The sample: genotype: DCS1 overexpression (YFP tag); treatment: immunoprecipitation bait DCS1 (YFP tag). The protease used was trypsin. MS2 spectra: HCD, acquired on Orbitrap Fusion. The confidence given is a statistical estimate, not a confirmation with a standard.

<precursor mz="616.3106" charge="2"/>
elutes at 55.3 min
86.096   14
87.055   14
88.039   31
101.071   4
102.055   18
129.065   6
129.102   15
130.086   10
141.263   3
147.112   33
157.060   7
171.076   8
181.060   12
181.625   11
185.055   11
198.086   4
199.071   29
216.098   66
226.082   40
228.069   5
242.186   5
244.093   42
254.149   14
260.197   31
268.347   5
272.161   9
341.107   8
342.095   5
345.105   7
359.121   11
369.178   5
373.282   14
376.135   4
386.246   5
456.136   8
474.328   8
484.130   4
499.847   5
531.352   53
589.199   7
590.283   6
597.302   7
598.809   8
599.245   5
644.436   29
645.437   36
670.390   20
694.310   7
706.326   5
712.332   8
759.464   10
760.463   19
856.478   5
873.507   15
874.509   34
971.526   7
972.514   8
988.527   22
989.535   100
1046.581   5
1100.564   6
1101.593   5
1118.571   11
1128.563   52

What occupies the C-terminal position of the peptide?
Lysine, K.

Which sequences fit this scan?
NEDNDIGTIIK [confident]

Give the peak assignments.
147.112  y1
260.197  y2
373.282  y3
474.328  y4
531.352  y5
644.436  y6
759.464  y7
873.507  y8
988.527  y9
244.093  b2
359.121  b3
129.102  y1-H2O
130.086  y1-NH3
242.186  y2-H2O
856.478  y8-NH3
226.082  b2-H2O
341.107  b3-H2O
342.095  b3-NH3
456.136  b4-NH3
87.055  a1
216.098  a2
254.149  IGT-H2O internal
272.161  IGT internal
345.105  DND internal
86.096  imm(L/I)
88.039  imm(D)
102.055  imm(E)

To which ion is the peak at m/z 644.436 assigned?
The peak at m/z 644.436 is y6: the last 6 residues (IGTIIK), charge 1+.